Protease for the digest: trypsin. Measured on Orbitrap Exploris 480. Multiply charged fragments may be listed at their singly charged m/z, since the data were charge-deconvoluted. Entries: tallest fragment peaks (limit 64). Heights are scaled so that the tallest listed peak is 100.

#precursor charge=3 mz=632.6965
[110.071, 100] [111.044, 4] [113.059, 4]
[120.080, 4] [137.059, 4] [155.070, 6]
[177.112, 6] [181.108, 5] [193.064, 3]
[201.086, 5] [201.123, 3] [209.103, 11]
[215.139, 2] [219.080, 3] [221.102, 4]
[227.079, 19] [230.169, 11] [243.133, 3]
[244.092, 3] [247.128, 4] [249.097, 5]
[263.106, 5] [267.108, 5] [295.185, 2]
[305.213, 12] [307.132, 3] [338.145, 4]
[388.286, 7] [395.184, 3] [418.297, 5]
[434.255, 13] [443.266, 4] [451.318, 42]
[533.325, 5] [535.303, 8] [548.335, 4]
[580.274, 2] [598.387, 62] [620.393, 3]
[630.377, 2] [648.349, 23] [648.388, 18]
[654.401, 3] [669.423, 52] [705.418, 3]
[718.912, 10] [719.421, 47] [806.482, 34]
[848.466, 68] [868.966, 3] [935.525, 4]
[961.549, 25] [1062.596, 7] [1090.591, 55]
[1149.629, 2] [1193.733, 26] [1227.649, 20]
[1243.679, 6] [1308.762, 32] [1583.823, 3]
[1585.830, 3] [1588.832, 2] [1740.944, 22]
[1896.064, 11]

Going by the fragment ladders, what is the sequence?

The precursor has m/z 632.6965 and charge 3+, which gives a neutral mass of 1895.068 Da.

From a start of water plus a proton (19.018), the y ions read from the C-terminal end:
y1 451.318: +432.300 = K(+304.21)
y2 598.387: +147.069 = F
y3 669.423: +71.036 = A
y4 806.482: +137.059 = H
y5 935.525: +129.043 = E
Step from the last y ion to MH+: 960.55 = a gap, left open

b series, N-terminal end first, starting from the mass of a proton (1.007):
b1 434.255: +433.248 = E with the terminal +304.21
b2 535.303: +101.048 = T
b3 648.388: +113.085 = L/I
b4 719.421: +71.033 = A
b5 848.466: +129.045 = E
b6 961.549: +113.083 = L/I
b7 1090.591: +129.042 = E
b8 1227.649: +137.058 = H
Mass difference, last b ion to MH+ minus H2O: 650.42 = a gap, left open

So the match is [TMTpro]-ETLAELEHAFK[TMTpro], and its mass works out to 1895.065 Da. Note that the steps do not separate L from I.

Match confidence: very high
Annotated peaks:
y1 451.32
y2 598.39
y3 669.42
y4 806.48
y5 935.53
b1 434.26
b2 535.30
b3 648.39
b4 719.42
b5 848.47
b6 961.55
b7 1090.59
b8 1227.65
b3-H2O 630.38
a3 620.39
a7 1062.60
precursor 1896.06
internal HA-CO 181.11
internal AE 201.09
internal HA 209.10
internal TL 215.14
internal EL 243.13
internal EH-H2O 249.10
internal EH 267.11
internal EHA 338.15
immonium H 110.07
immonium F 120.08
whole tag 305.21